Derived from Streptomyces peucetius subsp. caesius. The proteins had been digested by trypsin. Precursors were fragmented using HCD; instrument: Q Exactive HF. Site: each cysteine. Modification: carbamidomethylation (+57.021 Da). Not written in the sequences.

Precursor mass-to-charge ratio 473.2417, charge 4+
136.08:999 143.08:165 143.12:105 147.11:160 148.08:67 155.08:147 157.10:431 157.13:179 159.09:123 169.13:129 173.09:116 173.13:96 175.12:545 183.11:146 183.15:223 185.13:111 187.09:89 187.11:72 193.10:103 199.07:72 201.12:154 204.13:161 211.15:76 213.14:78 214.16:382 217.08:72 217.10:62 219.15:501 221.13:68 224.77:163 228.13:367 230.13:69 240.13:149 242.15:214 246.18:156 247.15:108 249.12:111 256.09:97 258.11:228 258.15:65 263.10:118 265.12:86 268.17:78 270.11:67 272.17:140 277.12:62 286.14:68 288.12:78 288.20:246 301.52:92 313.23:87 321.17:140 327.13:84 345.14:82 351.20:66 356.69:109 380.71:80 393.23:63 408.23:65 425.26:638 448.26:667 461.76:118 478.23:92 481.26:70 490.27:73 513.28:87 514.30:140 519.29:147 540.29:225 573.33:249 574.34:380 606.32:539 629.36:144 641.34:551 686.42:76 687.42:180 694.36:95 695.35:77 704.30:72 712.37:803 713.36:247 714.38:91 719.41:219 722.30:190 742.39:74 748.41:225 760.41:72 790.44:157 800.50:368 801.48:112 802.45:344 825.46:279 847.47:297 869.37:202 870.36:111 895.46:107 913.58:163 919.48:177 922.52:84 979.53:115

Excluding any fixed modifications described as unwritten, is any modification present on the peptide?
None.

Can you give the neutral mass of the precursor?
1888.938 Da; that is (m/z − 1.00728) times 4.

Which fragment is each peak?
136.08 is imm. Y, 175.12 is y1, 213.14 is y3 2+, 219.15 is a2, 247.15 is b2, 268.17 is internal GPL, 288.20 is y2, 321.17 is y5 2+, 356.69 is y6 2+, 408.23 is y3-NH3, 425.26 is y3, 461.76 is y8 2+, 478.23 is internal KEYG, 481.26 is y9-H2O 2+, 490.27 is y9 2+, 540.29 is y4, 641.34 is y5, 694.36 is y6-H2O, 695.35 is y6-NH3, 712.37 is y6, 825.46 is y7, 922.52 is y8, 979.53 is y9

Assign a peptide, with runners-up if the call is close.
VFDEKEYGPLATDHLR (near certain, 99%)

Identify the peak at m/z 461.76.
The signal at m/z 461.76 is annotated y8 2+: the last 8 residues (PLATDHLR), charge 2+.

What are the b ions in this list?
b2.